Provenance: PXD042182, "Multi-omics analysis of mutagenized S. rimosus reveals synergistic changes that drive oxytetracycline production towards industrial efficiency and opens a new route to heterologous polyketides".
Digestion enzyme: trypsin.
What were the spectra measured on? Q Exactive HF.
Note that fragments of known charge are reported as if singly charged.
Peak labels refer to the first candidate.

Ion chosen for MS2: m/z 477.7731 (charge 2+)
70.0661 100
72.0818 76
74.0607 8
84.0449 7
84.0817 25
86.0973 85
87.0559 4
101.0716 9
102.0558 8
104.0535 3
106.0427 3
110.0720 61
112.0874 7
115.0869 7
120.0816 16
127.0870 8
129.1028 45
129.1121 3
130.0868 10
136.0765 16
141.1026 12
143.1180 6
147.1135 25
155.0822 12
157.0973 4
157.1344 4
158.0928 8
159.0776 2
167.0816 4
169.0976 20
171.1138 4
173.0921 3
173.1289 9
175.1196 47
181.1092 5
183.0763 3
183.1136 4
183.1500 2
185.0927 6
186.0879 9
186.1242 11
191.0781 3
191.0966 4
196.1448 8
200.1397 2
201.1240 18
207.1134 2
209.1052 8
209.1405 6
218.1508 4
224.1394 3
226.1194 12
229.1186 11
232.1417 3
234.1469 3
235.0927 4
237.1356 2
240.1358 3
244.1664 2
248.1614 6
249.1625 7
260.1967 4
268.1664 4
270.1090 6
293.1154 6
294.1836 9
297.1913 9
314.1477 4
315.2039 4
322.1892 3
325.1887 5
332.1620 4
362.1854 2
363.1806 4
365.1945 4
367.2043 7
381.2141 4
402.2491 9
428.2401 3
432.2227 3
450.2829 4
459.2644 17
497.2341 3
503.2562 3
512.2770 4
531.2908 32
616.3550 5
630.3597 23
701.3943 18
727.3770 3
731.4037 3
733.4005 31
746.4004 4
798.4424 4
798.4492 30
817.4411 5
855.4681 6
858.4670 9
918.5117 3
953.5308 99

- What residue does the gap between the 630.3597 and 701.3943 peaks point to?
  Observed difference: 71.0346. Matching residue: alanine (A). Residue mass: 71.0371.

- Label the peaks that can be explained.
  immonium P 70.07; immonium V 72.08; immonium E-H2O 84.04; immonium E 102.06; immonium R-NH3 112.09; a2 129.10; b2 157.10; y1-NH3 158.09; y1 175.12; int(GPA) 226.12; y2 232.14; int(PAV) 268.17; a4 297.19; b4 325.19; y4 402.25; y9++ 428.24; y5 531.29; y6 630.36; y7 701.39; y8 798.45; y9 855.47

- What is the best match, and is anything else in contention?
  VGPAVEAVGR, probability 0.99

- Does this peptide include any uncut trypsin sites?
  Zero missed sites.

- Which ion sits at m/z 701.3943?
  Peak at m/z 701.3943, assigned y7: the last 7 residues (AVEAVGR), charge 1+.